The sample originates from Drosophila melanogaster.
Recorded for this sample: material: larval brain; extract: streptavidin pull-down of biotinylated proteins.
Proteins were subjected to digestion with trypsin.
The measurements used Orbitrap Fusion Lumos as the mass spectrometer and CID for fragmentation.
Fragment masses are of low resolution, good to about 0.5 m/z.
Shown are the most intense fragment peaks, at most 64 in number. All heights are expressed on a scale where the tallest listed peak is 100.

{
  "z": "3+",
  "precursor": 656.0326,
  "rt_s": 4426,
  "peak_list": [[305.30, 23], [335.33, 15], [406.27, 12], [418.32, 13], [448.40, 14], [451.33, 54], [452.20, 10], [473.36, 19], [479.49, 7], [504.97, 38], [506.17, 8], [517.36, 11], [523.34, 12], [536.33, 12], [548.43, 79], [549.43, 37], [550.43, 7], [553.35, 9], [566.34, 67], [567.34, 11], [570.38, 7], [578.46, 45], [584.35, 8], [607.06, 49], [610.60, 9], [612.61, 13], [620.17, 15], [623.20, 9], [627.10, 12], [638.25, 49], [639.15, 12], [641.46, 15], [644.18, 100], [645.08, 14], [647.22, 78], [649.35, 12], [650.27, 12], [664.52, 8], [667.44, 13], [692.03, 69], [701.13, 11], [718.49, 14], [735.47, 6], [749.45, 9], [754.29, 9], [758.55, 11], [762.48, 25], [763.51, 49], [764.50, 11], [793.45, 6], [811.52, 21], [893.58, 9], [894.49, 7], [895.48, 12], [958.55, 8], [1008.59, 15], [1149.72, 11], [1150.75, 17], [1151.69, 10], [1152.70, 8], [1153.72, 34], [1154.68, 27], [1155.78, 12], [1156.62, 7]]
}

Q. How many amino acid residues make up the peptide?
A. It contains 13 residues.

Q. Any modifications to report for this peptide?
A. Yes, specifically a TMTpro tag on the N-terminus and a TMTpro tag on K13.

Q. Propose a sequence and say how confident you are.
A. (+304.21)-TPSSAFIFGSTDK(+304.21)
P(correct): 99%

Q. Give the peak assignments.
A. 406.27 (b_1), 448.40 (b_6^2), 451.33 (y_1), 452.20 (y_1 isotope), 504.97 (b_7^2), 536.33 (y_7^2), 566.34 (y_2), 567.34 (y_2 isotope), 578.46 (b_8^2), 607.06 (b_9^2), 641.46 (b_10-H2O^2), 649.35 (y_3-H2O or a_4), 667.44 (y_3), 692.03 (b_11-H2O^2), 701.13 (b_11^2), 749.45 (b_12-H2O^2), 754.29 (y_4), 758.55 (b_12^2), 793.45 (y_5-H2O), 811.52 (y_5), 895.48 (b_6), 958.55 (y_6), 1008.59 (b_7)